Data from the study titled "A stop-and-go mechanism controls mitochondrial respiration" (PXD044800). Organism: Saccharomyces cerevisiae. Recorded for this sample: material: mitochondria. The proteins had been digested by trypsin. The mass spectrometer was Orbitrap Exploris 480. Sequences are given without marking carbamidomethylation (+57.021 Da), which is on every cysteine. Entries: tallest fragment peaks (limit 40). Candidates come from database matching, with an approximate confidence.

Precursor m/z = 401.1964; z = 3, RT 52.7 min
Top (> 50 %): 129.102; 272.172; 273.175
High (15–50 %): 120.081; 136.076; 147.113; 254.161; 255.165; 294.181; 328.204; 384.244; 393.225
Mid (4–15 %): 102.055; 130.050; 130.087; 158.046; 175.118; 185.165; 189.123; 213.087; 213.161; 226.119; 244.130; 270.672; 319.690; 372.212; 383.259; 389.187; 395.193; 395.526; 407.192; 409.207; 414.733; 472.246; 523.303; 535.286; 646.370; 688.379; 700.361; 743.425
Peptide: [Formyl]-ETDKYKDFK [likely, 65%]; alternatively ET[Formyl]DKYKDFK [long shot, 15%]
The fragments leave the site open.
Peak annotations (best match):
ion	m/z
y1-H2O	129.102
y2	294.181
y1	147.113
Imm-F	120.081
Imm-Y	136.076
Imm-E	102.055
y1-NH3	130.087
y5	700.361
y3	409.207
a1	130.050
prec-NH3 3+	395.526
y7 2+	472.246
internal DKYK	535.286
prec-H2O 3+	395.193
internal DKY	407.192
y6 2+	414.733
b1	158.046